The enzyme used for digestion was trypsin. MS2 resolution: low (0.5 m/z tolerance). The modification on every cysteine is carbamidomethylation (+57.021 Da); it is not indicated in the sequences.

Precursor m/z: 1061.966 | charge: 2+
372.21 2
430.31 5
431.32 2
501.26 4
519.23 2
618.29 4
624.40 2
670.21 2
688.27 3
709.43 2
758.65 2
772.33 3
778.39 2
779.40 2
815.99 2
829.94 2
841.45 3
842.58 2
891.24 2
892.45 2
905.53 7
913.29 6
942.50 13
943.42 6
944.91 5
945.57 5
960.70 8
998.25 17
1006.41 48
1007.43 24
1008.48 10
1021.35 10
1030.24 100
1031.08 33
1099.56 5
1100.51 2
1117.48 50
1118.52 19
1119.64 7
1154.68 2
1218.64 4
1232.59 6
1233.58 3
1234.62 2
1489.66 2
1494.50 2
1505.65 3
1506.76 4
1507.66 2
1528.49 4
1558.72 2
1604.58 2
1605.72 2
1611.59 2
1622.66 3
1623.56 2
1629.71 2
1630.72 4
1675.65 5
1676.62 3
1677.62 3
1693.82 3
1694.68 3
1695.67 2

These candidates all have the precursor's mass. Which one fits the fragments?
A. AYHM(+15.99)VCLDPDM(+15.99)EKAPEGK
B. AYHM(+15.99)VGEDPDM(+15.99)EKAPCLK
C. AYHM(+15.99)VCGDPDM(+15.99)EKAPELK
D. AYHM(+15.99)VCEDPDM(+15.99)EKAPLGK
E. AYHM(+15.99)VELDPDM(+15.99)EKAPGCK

A, which is AYHM(+15.99)VCLDPDM(+15.99)EKAPEGK. How many b and y ions does each candidate match? 20 for A, 6 for B, 7 for C, 10 for D and 6 for E.

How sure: 99%
Marked peaks: y4 at 430.31, y8 at 905.53, y10 at 1117.48, y11 at 1232.59, y13 at 1505.65, y16 2+ at 944.91, b3 at 372.21, b4 at 519.23, b5 at 618.29, b6 at 778.39, b8 at 1006.41, b10 at 1218.64, b13 at 1622.66, b14 at 1693.82, b16 2+ at 960.70, y10-H2O at 1099.56, b14-H2O at 1675.65, y4 M+1 at 431.32, b8 M+1 at 1007.43, y10 M+1 at 1118.52, y11 M+1 at 1233.58, b13 M+1 at 1623.56, b14 M+1 at 1694.68